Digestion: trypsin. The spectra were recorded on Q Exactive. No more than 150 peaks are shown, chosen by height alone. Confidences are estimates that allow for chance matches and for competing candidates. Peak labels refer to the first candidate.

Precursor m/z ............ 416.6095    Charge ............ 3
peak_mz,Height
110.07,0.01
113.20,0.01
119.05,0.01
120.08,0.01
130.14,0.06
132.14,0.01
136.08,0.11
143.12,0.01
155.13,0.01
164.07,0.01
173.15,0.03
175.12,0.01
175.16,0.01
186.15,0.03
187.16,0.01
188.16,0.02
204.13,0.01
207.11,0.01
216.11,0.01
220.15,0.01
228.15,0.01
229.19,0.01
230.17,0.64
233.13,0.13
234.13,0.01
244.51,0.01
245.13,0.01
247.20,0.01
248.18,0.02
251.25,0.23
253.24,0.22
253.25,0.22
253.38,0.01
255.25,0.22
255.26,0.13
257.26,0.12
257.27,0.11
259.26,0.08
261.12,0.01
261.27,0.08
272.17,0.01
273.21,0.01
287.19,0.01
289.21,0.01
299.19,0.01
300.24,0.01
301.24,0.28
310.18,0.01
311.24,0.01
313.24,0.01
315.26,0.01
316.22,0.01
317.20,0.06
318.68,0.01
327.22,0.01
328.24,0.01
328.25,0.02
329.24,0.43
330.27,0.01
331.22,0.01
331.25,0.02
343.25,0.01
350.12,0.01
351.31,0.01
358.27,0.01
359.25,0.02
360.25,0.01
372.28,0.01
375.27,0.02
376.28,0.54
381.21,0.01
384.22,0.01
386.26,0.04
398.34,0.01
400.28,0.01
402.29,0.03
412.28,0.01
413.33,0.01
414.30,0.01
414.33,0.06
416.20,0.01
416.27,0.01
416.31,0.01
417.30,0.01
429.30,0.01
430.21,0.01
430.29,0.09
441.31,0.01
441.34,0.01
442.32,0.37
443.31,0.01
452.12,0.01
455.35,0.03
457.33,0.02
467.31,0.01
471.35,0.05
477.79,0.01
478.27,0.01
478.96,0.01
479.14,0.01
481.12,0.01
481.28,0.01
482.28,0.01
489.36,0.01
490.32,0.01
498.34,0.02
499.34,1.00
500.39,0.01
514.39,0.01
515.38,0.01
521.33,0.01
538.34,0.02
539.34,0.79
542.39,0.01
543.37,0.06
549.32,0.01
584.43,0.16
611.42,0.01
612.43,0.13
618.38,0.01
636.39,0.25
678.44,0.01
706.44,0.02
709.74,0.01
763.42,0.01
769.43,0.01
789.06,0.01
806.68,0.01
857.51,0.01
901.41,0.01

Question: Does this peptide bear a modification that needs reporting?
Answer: Yes, the peptide has a TMT 6/10/11-plex tag on the N-terminus and a TMT 6/10/11-plex tag on K7.

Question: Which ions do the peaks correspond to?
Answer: 499.34 b3, 539.34 y2, 230.17 cleaved tag, 376.28 y1, 329.24 b1, 442.32 b2, 301.24 a1, 636.39 y3, 584.43 a4, 612.43 b4, 233.13 PY-CO internal, 136.08 imm Y, 130.14 reporter ion, 414.33 a2, 471.35 a3, 359.25 y1-NH3, 261.12 PY internal, 521.33 y2-H2O, 618.38 y3-H2O, 358.27 y1-H2O, 360.25 y1-NH3 isotope, 234.13 PY-CO internal isotope

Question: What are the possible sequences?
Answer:
#1 [+229.1629]-VLGLPYK[+229.1629] (high, 98%)

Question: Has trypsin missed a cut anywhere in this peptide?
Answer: No missed sites.

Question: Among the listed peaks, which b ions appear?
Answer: b1, b2, b3 and b4.

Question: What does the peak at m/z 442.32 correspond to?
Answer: m/z 442.32 is labelled b2, which refers to the first 2 residues (VL), charge 1+.